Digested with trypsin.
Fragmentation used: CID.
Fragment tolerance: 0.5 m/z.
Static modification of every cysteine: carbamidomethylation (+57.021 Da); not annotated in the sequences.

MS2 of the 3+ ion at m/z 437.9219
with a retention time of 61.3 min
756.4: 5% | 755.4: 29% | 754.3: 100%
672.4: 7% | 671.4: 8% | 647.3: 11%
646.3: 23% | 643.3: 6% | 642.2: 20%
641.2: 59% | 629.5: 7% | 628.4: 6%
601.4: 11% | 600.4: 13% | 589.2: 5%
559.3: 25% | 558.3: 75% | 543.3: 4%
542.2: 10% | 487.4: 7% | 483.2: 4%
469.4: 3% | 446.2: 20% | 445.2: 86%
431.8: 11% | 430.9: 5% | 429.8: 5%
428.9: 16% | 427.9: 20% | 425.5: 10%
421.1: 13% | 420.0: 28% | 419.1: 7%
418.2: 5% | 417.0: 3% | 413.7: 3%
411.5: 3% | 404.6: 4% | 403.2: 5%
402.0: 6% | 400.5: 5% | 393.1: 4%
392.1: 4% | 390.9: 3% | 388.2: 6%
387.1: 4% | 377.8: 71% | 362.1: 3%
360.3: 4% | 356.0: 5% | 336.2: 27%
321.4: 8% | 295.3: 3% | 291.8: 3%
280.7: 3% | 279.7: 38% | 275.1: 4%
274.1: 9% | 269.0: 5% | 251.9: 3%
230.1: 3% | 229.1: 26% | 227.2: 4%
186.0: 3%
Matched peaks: y3 +QIK 388.2 | y4 +G 445.2 | y5 +L 558.3 | y5++ 279.7 | y6 +L 671.4 | y6++ 336.2 | b5 542.2 | b6 +V 641.2 | b6++ 321.4 | b7 +L 754.3 | b7++ 377.8 | y4 isotope 446.2 | b5 isotope 543.3 | y5 isotope 559.3 | b6 isotope 642.2 | b7 isotope 755.4
Leading candidate: LPTDDVLLGQIK, probability 90%
Molecular formula: C59H102N14O19
Theoretical neutral mass: 1310.7446 Da
Precursor error: -0.5 ppm
Explained intensity: 63%
Neutral mass: 1310.744 Da